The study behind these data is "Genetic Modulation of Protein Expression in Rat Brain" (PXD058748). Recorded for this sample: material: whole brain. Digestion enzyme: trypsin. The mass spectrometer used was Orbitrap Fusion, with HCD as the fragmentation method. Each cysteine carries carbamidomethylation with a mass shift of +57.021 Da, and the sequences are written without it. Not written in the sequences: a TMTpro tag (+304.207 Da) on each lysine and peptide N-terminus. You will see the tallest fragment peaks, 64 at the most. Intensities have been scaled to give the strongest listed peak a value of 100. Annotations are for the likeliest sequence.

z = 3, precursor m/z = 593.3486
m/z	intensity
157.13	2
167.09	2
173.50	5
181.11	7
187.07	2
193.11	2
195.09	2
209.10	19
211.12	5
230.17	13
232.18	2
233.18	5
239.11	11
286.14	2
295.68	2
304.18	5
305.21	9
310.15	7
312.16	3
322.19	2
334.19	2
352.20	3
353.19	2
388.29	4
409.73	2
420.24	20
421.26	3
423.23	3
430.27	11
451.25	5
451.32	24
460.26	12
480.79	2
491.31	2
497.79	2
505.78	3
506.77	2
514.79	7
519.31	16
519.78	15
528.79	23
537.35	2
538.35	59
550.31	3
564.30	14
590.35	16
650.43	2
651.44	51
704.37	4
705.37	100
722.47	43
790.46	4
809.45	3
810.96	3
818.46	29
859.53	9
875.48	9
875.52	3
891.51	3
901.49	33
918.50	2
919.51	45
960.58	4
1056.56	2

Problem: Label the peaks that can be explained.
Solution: 451.32 y1 +K; 538.35 y2 +S; 651.44 y3 +L; 722.47 y4 +A; 859.53 y5 +H; 430.27 y5(2+); 960.58 y6 +T; 480.79 y6(2+); 420.24 b1 +D; 519.31 b2 +V; 590.35 b3 +A; 705.37 b4 +D; 818.46 b5 +I; 919.51 b6 +T; 1056.56 b7 +H; 528.79 b7(2+); 564.30 b8(2+) +A; 421.26 y5-H2O(2+); 901.49 b6-H2O; 519.78 b7-H2O(2+); 491.31 a2; 790.46 a5; 891.51 a6; 181.11 int HA-CO; 187.07 int AD; 209.10 int HA; 211.12 int TH-CO; 239.11 int TH; 286.14 int VAD; 310.15 int THA; 322.19 int HAL; 334.19 int ITH-H2O; 352.20 int ITH; 423.23 int ITHA; 305.21 whole tag

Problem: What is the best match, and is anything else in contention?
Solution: DVADITHALSK
Confidence in the match: 99%
Other contenders: nothing close

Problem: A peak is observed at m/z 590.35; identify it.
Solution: The peak at m/z 590.35 is b3: the first 3 residues (DVA), charge 1+.

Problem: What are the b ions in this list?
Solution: b1, b2, b3, b4, b5, b6, b7 and b8.